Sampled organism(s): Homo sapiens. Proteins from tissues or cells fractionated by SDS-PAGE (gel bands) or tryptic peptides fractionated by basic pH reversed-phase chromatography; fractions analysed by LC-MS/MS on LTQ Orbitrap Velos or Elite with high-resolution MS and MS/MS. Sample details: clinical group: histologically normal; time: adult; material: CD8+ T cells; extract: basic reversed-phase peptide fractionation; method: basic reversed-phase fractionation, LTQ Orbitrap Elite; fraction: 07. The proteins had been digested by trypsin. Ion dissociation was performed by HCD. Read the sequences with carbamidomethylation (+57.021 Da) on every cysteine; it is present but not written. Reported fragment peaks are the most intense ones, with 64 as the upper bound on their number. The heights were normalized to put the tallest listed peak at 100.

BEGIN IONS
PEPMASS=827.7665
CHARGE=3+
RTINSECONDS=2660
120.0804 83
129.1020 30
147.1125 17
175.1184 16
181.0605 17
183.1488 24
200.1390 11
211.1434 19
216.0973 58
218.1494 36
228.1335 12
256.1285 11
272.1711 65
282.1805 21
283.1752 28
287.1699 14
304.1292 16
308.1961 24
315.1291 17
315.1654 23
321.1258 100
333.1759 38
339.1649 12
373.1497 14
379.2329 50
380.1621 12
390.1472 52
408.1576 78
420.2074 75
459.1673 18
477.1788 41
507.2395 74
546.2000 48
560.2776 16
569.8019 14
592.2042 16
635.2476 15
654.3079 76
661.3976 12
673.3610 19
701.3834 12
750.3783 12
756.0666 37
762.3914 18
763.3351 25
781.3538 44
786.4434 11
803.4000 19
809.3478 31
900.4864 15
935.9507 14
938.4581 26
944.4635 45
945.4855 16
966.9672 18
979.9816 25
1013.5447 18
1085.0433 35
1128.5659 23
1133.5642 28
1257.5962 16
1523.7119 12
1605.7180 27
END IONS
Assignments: 175.1184 y1 | 560.2776 y4 | 673.3610 y5 | 786.4434 y6 | 900.4864 y7 | 803.4000 y13 2+ | 756.0666 y20 3+ | 216.0973 b2
Assignment: SQPPLAPGKPNHEDLNLIQQER (strong)
Modified residues: none | Calculated mass: 2480.2772 Da | Mass error: +0.2 ppm | Share of listed intensity explained: 10% | Backbone bonds with an ion: 7 of 21 | Species: Homo sapiens | Neutral mass: 2480.278 Da | Residues the ladder does not order: S1-Q2, P3-K9, P10-L15, Q19-E21